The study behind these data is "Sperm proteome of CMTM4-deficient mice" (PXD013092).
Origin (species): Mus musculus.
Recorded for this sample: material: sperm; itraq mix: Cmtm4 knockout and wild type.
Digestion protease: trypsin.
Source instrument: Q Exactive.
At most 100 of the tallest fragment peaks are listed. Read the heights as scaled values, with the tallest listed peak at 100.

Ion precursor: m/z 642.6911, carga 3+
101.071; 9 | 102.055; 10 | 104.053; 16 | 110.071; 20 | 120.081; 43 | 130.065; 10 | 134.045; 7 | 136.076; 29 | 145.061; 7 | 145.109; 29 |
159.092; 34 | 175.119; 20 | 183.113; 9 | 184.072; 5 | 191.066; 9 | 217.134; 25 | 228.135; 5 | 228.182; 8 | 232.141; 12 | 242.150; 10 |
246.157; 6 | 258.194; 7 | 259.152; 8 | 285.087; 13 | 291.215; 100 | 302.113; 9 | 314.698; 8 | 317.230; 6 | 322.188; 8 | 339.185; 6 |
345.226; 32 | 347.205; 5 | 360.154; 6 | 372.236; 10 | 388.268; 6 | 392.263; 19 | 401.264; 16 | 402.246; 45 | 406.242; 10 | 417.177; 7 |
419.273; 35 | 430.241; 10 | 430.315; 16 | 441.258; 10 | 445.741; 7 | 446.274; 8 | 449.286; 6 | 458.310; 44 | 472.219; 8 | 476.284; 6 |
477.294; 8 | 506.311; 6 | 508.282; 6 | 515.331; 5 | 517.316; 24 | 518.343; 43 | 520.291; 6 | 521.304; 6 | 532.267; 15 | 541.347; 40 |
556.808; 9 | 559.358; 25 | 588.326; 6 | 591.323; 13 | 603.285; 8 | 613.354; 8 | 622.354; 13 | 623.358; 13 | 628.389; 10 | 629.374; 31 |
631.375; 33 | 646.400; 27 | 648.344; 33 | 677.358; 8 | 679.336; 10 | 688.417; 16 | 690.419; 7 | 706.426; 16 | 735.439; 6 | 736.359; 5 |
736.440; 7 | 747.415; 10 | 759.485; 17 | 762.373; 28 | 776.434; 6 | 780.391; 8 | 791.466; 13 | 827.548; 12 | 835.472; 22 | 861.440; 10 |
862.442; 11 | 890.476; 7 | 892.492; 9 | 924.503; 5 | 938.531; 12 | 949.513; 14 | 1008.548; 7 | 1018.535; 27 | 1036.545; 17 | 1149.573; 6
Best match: [iTRAQ4plex]-SLITFEGGSMIQVQK[iTRAQ4plex]
Confidence in the match: 0.99
Modifications: an iTRAQ 4-plex tag on the N-terminus and an iTRAQ 4-plex tag on K15 | Molecular formula: C80[13C]6H144N20[15N]2O25S | Calculated monoisotopic mass: 1925.0536 Da | Mass error: -1.1 ppm | Share of listed intensity explained: 51% | Bond coverage: 14 of 14 | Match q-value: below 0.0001
Peak labels: y1 (291.215) | y2-17 (402.246) | b3 (458.310) | F immonium (120.081) | y3 (518.343) | b4-18 (541.347) | y2 (419.273) | b2 (345.226) | y4-17 (629.374) | cleaved tag (145.109) | b9-18 (1018.535) | y4 (646.400) | b4 (559.358) | b6 (835.472) | y5 (759.485) | b9 (1036.545) | M immonium (104.053) | y2-18 (401.264) | a3 (430.315) | b5 (706.426) | b5-18 (688.417) | b8 (949.513) | b1 (232.141) | E immonium (102.055) | y4-18 (628.389) | internal IQ (242.150) | Q immonium (101.071) | b7 (892.492) | a9 (1008.548) | internal GS (145.061) | a2 (317.230) | b10-18 (1149.573) | internal QV (228.135)